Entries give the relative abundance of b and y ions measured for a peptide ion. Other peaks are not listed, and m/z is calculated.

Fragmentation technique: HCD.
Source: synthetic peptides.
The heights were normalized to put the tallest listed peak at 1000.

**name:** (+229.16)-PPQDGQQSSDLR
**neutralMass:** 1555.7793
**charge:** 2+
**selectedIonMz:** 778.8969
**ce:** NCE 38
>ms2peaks
175.119 200 y(1)
288.203 1000 y(2)
327.223 30 b(1)
403.230 10 y(3)
490.262 10 y(4)
552.334 60 b(3)
577.294 20 y(5)
667.361 330 b(4)
705.353 10 y(6)
724.383 30 b(5)
852.441 60 b(6)
890.433 310 y(8)
980.500 30 b(7)
1005.460 20 y(9)
1067.532 10 b(8)
1154.564 10 b(9)
1230.571 110 y(11)
1269.591 180 b(10)
1382.675 30 b(11)

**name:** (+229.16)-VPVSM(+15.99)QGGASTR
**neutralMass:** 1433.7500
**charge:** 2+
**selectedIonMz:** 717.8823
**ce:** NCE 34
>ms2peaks
175.119 60 y(1)
276.167 10 y(2)
329.239 1000 b(1)
426.291 10 b(2)
525.360 30 b(3)
548.279 20 y(6)
553.767 50 y(11)^2
612.392 10 b(4)
676.337 10 y(7)
910.405 10 y(9)
1106.526 100 y(11)

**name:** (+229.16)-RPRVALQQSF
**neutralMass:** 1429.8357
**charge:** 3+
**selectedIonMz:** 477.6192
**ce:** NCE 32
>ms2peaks
166.086 450 y(1)
193.639 20 b(1)^2
253.118 250 y(2)
320.216 10 b(3)^2
386.271 30 b(1)
405.269 50 b(5)^2
461.811 190 b(6)^2
525.840 1000 b(7)^2
589.870 760 b(8)^2
633.386 210 b(9)^2
922.615 10 b(6)
1050.673 20 b(7)

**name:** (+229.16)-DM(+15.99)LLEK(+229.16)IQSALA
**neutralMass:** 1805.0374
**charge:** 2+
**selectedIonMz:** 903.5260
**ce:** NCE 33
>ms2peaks
345.197 846 b(1)
492.233 154 b(2)
602.854 461 b(6)^2
605.317 154 b(3)
659.396 385 b(7)^2
718.401 77 b(4)
723.426 692 b(8)^2
766.942 692 b(9)^2
802.460 1000 b(10)^2
847.443 154 b(5)
859.002 692 b(11)^2
959.609 231 y(7)
1088.651 231 y(8)
1201.735 154 y(9)
1314.819 77 y(10)